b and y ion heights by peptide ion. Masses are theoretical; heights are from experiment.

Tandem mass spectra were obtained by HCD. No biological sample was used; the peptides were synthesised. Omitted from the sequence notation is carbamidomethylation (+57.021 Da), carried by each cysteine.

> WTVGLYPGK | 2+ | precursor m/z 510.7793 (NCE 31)
147.113[0.053] "y1"
204.134[0.083] "y2"
288.134[0.136] "b2"
301.187[1.000] "y3"
367.216[0.005] "y7++"
387.203[0.003] "b3"
417.740[0.002] "y8++"
444.224[0.008] "b4"
464.250[0.186] "y4"
557.308[0.005] "b5"
577.334[0.025] "y5"
634.356[0.264] "y6"
720.372[0.003] "b6"
733.424[0.341] "y7"
834.472[0.177] "y8"

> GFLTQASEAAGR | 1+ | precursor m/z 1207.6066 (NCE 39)
175.119[0.772] "y1"
205.097[0.775] "b2"
232.140[0.211] "y2"
303.178[0.242] "y3"
318.181[0.672] "b3"
374.215[1.000] "y4"
419.229[0.453] "b4"
503.257[0.191] "y5"
547.287[0.056] "b5"
590.289[0.184] "y6"
618.325[0.112] "b6"
661.326[0.236] "y7"
705.357[0.045] "b7"
789.385[0.108] "y8"
834.399[0.022] "b8"
890.433[0.061] "y9"
905.436[0.036] "b9"
1003.517[0.046] "y10"

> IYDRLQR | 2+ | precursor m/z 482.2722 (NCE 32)
175.119[0.556] "y1"
277.155[0.097] "b2"
286.685[1.000] "y4++"
303.178[0.058] "y2"
344.198[0.100] "y5++"
392.182[0.013] "b3"
416.262[0.144] "y3"
425.730[0.157] "y6++"
548.283[0.092] "b4"
572.363[0.013] "y4"
661.367[0.059] "b5"
687.390[0.033] "y5"
789.425[0.290] "b6"
850.453[0.018] "y6"

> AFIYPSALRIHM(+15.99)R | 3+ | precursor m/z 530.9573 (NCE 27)
175.119[0.026] "y1"
219.113[0.322] "b2"
332.197[0.133] "b3"
459.213[0.005] "y3"
495.260[0.011] "b4"
500.279[0.021] "y8++"
510.287[0.006] "b9++"
548.806[0.800] "y9++"
572.297[0.009] "y4"
630.338[0.874] "y10++"
686.880[1.000] "y11++"
728.398[0.008] "y5"
760.414[0.032] "y12++"

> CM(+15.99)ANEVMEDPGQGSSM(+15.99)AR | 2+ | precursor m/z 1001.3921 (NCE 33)
175.119[0.025] "y1"
246.156[0.031] "y2"
308.073[0.336] "b2"
379.110[0.165] "b3"
480.223[0.029] "y4"
493.153[0.146] "b4"
567.255[0.031] "y5"
622.196[0.183] "b5"
624.277[0.124] "y6"
721.264[0.094] "b6"
906.410[1.000] "y9"
1021.437[0.199] "y10"
1150.479[0.120] "y11"
1281.520[0.343] "y12"
1380.588[0.111] "y13"

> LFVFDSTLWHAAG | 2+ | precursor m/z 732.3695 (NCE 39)
147.076[0.005] "y2"
218.114[0.013] "y3"
261.160[1.000] "b2"
355.172[0.390] "y4"
360.228[0.064] "b3"
507.297[0.006] "b4"
541.252[0.093] "y5"
654.336[0.019] "y6"
755.383[0.015] "y7"
842.416[0.033] "y8"
957.442[0.034] "y9"
1104.511[0.033] "y10"
1203.579[0.012] "y11"

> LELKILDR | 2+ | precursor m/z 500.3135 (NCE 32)
175.119[0.385] "y1"
243.134[0.911] "b2"
290.146[0.071] "y2"
322.708[0.171] "y5++"
356.218[0.084] "b3"
379.250[0.610] "y6++"
403.230[0.388] "y3"
443.771[0.207] "y7++"
484.313[0.042] "b4"
516.314[1.000] "y4"
597.397[0.070] "b5"
644.409[0.665] "y5"
710.481[0.018] "b6"
757.493[0.753] "y6"
825.508[0.038] "b7"
886.536[0.130] "y7"

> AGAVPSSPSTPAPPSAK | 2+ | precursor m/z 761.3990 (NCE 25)
129.066[0.006] "b2"
147.113[0.006] "y1"
200.103[0.258] "b3"
218.150[0.005] "y2"
299.171[0.247] "b4"
305.182[0.001] "y3"
396.224[0.019] "b5"
402.235[0.009] "y4"
476.759[0.014] "y10++"
483.256[0.009] "b6"
499.287[0.088] "y5"
520.275[0.025] "y11++"
563.791[0.002] "y12++"
570.288[0.051] "b7"
612.317[1.000] "y13++"
661.851[0.067] "y14++"
667.377[0.072] "y7"
697.370[0.003] "y15++"
754.373[0.002] "b9"
768.425[0.011] "y8"
855.421[0.012] "b10"
952.510[0.169] "y10"
1023.511[0.021] "b12"
1039.542[0.041] "y11"
1120.563[0.002] "b13"
1126.574[0.041] "y12"
1223.627[0.648] "y13"
1304.648[0.002] "b15"
1322.695[0.001] "y14"
1375.685[0.003] "b16"

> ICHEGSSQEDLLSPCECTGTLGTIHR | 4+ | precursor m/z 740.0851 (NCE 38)
175.119[0.679] "y1"
195.115[0.044] "y5+++"
263.658[0.031] "y4++"
274.122[0.079] "b2"
292.169[0.039] "y5++"
312.178[0.426] "y2"
348.711[0.039] "y6++"
386.158[0.050] "b7++"
411.181[0.258] "b3"
425.262[0.188] "y3"
450.187[0.102] "b8++"
514.709[0.079] "b9++"
526.310[0.189] "y4"
540.224[0.264] "b4"
558.285[0.036] "y10++"
572.222[0.319] "b10++"
583.331[1.000] "y5"
597.245[0.196] "b5"
684.277[0.213] "b6"
696.415[0.361] "y6"
702.822[0.116] "y12++"
751.348[0.737] "y13++"
771.309[0.116] "b7"
794.864[0.223] "y14++"
797.463[0.186] "y7"
854.484[0.536] "y8"
899.368[0.149] "b8"
955.532[0.491] "y9"
1028.410[0.063] "b9"
1115.563[0.406] "y10"
1143.437[0.425] "b10"
1244.605[0.333] "y11"
1256.521[0.142] "b11"
1404.636[0.197] "y12"
1501.689[0.131] "y13"
1588.721[0.049] "y14"

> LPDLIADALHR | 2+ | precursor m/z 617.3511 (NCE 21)
175.119[0.125] "y1"
211.144[0.076] "b2"
312.178[0.099] "y2"
326.171[0.188] "b3"
425.262[0.045] "y3"
439.255[0.327] "b4"
454.769[0.045] "y8++"
496.299[0.167] "y4"
512.283[0.204] "y9++"
552.339[0.320] "b5"
560.809[1.000] "y10++"
611.326[0.247] "y5"
623.376[0.095] "b6"
682.363[0.645] "y6"
738.403[0.152] "b7"
795.447[0.297] "y7"
809.440[0.034] "b8"
908.531[0.075] "y8"
922.524[0.049] "b9"
1023.558[0.192] "y9"
1059.583[0.094] "b10"

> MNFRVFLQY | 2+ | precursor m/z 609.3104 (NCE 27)
182.081[0.301] "y1"
246.091[0.115] "b2"
310.140[0.176] "y2"
324.668[0.008] "b5++"
393.159[0.013] "b3"
398.202[0.099] "b6++"
423.224[0.039] "y3"
454.744[0.144] "b7++"
518.773[0.119] "b8++"
549.260[0.088] "b4"
570.292[0.008] "y4"
648.329[0.142] "b5"
669.361[0.007] "y5"
795.397[0.572] "b6"
825.462[0.038] "y6"
908.481[1.000] "b7"
972.530[0.132] "y7"
1036.540[0.485] "b8"
1086.573[0.087] "y8"